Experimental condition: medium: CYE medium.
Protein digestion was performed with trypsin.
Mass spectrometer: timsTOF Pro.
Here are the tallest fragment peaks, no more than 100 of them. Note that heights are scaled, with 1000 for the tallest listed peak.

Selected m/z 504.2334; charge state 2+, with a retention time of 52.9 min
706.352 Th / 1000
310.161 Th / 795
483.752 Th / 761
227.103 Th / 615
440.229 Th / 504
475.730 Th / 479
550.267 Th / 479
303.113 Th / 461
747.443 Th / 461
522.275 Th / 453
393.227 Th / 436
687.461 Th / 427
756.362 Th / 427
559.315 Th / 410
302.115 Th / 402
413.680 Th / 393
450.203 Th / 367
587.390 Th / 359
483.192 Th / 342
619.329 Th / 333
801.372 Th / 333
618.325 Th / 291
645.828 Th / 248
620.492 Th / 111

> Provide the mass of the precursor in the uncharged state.
Result 1006.452 Da; calc: (m/z − 1.00728) × 2.

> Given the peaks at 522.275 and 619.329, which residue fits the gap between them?
The spacing comes out at 97.054. That corresponds to proline (P), residue mass 97.053.

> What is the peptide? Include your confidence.
DWSPEAFR
Match confidence: 99%
Other possibilities: none found

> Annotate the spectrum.
mz,ion
302.115,b2
310.161,y5++
393.227,y3
522.275,y4
619.329,y5
706.352,y6

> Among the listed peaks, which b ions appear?
b2.

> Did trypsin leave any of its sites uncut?
It has none.

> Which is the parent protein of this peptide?
NADH-quinone oxidoreductase subunit D (nuoD, A5FKI7), residues 183 to 190.